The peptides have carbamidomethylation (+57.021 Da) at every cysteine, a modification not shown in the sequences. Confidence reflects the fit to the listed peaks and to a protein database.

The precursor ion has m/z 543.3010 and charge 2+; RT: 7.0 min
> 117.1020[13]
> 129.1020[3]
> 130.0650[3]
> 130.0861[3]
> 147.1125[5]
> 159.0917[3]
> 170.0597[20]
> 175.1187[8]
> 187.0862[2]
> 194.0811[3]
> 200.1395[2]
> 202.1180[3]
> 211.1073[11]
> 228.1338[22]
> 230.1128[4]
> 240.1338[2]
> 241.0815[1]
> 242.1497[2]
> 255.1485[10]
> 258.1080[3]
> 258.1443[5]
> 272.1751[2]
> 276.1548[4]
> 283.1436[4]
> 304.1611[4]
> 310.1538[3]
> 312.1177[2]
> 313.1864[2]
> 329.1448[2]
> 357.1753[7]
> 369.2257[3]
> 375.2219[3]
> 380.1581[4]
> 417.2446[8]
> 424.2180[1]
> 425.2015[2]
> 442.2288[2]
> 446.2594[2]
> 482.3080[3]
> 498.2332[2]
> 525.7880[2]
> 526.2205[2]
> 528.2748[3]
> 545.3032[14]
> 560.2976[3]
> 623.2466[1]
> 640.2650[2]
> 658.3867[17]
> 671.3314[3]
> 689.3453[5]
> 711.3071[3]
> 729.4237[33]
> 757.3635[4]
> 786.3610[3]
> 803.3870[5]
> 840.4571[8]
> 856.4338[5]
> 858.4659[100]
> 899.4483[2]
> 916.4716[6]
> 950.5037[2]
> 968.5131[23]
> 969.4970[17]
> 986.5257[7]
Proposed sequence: VQEALQIER
Estimated confidence: 99%
Elemental formula: C46H80N14O16; Theoretical neutral mass: 1084.5877 Da; Mass error: -0.2 ppm; Intensity explained: 65%; Backbone bonds with an ion: 8 of 8; Order not shown by the fragments: none
Ion assignments:
y_1 175.1187
y_2 304.1611
y_3 417.2446
y_4 545.3032
y_5 658.3867
y_6 729.4237
y_7 858.4659
y_8 986.5257
b_2 228.1338
b_3 357.1753
y_4-NH3 528.2748
y_7-H2O 840.4571
y_8-H2O 968.5131
y_8-NH3 969.4970
b_2-NH3 211.1073
a_2 200.1395
internal QE-CO 230.1128
internal LQ 242.1497
internal QE 258.1080
internal ALQ 313.1864
internal QEA 329.1448
internal QEAL 442.2288

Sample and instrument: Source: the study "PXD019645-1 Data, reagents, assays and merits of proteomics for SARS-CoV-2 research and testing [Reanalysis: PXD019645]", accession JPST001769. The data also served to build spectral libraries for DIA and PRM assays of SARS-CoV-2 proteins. enzyme=trypsin. Acquisition was done on Orbitrap Fusion Lumos.